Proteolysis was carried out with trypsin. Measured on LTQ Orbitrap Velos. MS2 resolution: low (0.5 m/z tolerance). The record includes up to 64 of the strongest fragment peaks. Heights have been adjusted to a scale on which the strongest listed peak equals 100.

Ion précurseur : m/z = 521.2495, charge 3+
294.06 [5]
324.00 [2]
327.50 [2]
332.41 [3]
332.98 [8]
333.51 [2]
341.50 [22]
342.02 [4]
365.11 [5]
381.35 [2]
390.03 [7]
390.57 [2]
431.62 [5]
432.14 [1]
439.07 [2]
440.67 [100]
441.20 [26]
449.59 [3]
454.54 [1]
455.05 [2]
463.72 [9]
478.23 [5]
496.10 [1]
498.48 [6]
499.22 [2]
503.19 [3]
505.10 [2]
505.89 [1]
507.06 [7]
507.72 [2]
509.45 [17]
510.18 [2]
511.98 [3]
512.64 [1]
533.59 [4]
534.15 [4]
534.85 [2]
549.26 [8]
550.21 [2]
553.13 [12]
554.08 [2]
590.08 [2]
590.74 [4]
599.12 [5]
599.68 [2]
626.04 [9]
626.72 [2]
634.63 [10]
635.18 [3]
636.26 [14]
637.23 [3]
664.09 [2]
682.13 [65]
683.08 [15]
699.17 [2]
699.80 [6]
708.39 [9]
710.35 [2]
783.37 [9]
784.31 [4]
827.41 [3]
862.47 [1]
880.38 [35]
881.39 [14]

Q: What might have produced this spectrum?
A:
- HADDNEPFSALAFK | very high

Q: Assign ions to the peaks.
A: 294.06 = y2; 341.50 = b6(2+); 365.11 = y3; 390.03 = b7(2+); 439.07 = b4; 440.67 = y8(2+); 463.72 = b8(2+); 478.23 = y4; 507.06 = b9(2+); 549.26 = y5; 550.21 = y5 isotope; 553.13 = b5; 554.08 = b5 isotope; 599.12 = b11(2+); 634.63 = b12(2+); 636.26 = y6; 637.23 = y6 isotope; 664.09 = b6-H2O; 682.13 = b6; 683.08 = b6 isotope; 708.39 = b13(2+); 783.37 = y7; 784.31 = y7 isotope; 880.38 = y8; 881.39 = y8 isotope

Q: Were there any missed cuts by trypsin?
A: Zero.

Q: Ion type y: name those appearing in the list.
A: y2, y3, y4, y5, y6, y7 and y8.

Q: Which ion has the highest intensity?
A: The signal at m/z 440.67 corresponds to y8(2+), namely the last 8 residues (PFSALAFK), charge 2+.

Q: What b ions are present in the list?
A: b4, b5, b6, b7, b8, b9, b11, b12 and b13.